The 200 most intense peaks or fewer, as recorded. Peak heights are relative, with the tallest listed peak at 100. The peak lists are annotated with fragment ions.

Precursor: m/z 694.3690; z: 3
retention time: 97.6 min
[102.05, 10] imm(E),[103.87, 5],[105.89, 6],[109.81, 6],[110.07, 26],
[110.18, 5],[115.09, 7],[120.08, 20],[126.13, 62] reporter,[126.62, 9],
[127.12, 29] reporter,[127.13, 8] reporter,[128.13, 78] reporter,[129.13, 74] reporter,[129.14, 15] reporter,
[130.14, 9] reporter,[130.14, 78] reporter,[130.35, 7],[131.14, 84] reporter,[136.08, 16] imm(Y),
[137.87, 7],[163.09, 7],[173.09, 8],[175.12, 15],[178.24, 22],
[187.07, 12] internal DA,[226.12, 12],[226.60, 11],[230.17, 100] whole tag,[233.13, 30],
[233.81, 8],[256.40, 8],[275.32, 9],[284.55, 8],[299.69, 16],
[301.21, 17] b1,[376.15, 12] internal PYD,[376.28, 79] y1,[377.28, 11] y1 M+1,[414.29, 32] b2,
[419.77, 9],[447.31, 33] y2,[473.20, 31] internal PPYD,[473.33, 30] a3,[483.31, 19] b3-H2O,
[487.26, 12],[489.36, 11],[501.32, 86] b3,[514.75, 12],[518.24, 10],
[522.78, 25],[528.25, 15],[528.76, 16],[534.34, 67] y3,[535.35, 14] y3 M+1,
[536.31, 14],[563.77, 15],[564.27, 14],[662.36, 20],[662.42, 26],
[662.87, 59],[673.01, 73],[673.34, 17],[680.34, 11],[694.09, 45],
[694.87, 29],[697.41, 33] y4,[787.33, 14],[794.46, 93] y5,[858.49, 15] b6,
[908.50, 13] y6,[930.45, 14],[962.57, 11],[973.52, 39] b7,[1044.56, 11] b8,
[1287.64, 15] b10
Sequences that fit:
  (+229.16)-ALSPPYDAENPYSAK(+229.16)	99%
Chemical formula: C89[13C]8H147N19[15N]2O29 | Monoisotopic mass: 2080.0883 Da | Matched intensity: 63% | Bond coverage: 12 of 14 | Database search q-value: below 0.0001 | Observed mass: 2080.085 Da | Residues whose order the peaks leave open: P4-Y6

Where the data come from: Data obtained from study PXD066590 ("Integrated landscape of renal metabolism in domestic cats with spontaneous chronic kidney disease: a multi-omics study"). Sample: Felis catus. Sample details: material: kidney cortex. The protease used was trypsin. Spectrometer: Orbitrap Fusion Lumos.